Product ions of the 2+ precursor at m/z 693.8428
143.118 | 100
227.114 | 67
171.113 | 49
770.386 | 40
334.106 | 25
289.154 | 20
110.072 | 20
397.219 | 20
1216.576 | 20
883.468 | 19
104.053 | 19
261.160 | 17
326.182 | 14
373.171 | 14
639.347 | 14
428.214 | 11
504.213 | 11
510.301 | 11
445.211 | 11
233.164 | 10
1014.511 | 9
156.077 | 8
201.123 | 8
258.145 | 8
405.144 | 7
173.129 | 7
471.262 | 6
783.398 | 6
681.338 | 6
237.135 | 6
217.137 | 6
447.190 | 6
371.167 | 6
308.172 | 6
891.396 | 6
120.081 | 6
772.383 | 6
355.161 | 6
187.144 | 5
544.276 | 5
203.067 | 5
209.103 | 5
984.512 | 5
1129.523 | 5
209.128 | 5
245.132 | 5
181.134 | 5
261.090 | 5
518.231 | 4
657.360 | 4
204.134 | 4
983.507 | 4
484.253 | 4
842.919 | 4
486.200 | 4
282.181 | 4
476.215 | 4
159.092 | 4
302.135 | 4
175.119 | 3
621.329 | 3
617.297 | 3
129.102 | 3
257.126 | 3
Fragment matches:
imm. M 104.053
imm. H 110.072
a2 143.118
b2 171.113
internal SD 203.067
y2-H2O 209.103
internal MI-CO 217.137
y2 227.114
internal VH 237.135
internal MI 245.132
b3 258.145
internal ME 261.090
internal VSD 302.135
y3-H2O 308.172
y3 326.182
internal SDM 334.106
b4-H2O 355.161
b4 373.171
y4 397.219
internal MELA 445.211
internal SDMI 447.190
a5 476.215
b5-H2O 486.200
b5 504.213
y5 510.301
b6 617.297
y6-H2O 621.329
y6 639.347
y7 770.386
y8 883.468
y9 1014.511
y10 1129.523
y11 1216.576
Rank 1: AVSDMIMELAVHA (99%)
Mods: none
Monoisotopic mass: 1385.6683 Da
Matched intensity: 73%
Bond coverage: 10 of 12
Source protein: Structural maintenance of chromosomes protein 3 (SMC3, Q9UQE7)

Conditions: The material is from Homo sapiens. Fragmentation was done with HCD.